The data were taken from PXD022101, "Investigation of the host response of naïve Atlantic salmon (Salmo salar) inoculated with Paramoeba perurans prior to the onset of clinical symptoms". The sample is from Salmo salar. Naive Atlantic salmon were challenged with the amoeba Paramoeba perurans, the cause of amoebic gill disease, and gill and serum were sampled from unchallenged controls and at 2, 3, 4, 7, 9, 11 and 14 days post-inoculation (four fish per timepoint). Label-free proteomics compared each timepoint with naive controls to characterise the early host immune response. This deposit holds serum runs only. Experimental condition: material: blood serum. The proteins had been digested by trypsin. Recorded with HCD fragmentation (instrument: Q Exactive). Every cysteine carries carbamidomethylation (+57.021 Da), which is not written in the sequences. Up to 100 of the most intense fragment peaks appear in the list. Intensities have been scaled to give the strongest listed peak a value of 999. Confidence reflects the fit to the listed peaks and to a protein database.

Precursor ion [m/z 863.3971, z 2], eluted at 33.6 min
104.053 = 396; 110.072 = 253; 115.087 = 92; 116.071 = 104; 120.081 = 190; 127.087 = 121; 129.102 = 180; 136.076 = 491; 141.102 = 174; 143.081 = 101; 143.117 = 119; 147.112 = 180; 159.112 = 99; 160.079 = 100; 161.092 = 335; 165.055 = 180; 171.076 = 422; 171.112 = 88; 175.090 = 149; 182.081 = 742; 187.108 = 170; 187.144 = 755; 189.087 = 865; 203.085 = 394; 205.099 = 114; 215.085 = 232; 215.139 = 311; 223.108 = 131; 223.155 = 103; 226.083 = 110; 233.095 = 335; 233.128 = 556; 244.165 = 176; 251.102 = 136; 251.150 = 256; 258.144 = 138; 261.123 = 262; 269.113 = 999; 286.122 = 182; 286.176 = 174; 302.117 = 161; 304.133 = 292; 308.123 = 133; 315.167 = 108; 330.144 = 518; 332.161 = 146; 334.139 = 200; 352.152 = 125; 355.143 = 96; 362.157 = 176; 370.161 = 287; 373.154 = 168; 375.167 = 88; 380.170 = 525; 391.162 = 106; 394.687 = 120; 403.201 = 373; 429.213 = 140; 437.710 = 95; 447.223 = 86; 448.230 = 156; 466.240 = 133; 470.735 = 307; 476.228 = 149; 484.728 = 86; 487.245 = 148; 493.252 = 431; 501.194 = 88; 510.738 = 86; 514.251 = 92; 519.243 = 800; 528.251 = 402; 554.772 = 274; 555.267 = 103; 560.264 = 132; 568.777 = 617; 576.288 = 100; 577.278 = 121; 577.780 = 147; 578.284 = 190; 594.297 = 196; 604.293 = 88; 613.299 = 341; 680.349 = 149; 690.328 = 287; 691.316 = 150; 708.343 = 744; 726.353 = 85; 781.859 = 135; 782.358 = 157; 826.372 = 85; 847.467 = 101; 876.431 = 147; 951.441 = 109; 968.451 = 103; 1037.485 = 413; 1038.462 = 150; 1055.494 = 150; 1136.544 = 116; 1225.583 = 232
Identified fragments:
269.113 y2
189.087 int(TS)
519.243 b9-H2O 2+
187.144 int(LT-CO)
708.343 b6
182.081 y1
568.777 b10-H2O 2+
233.128 int(PY-CO)
380.170 b3
136.076 immonium Y
493.252 b4
171.076 int(TS-H2O)
1037.485 b9-H2O
528.251 b9 2+
104.053 immonium M
203.085 int(AM)
403.201 b7 2+
613.299 b11 2+
161.092 int(TS-CO)
233.095 int(MT)
215.139 int(LT)
304.133 int(AMT)
370.161 y3
690.328 b6-H2O
261.123 int(PY)
251.150 int(HL)
110.072 immonium H
215.085 int(MT-H2O)
1225.583 b11
594.297 b5
578.284 b10 2+ isotope
286.122 int(AMT-H2O)
362.157 b3-H2O
187.108 int(SV)
691.316 b6-NH3
1038.462 b9-NH3
1055.494 b9
680.349 a6
476.228 b4-NH3
175.090 int(AM-CO)
577.780 b10 2+
258.144 int(SVA)
251.102 y2-H2O
466.240 int(HLTN)
352.152 y3-H2O
577.278 b5-NH3
394.687 b7-NH3 2+
143.117 int(VA-CO)
1136.544 b10-H2O
205.099 int(MT-CO)
226.083 b2-NH3
951.441 b8-NH3
391.162 int(AMTS)
968.451 b8
223.155 int(HL-CO)
576.288 b5-H2O
159.112 int(SV-CO)
604.293 b11-H2O 2+
375.167 int(NPY)
171.112 int(VA)
501.194 y4
447.223 int(PYSV)
484.728 b8 2+
Best match: NQHLTNPYSVAMTSY (99%)
Chemical formula: C75H112N20O25S | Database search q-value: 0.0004 | Observed mass: 1724.780 Da | Stretches of unproven order: N1-H3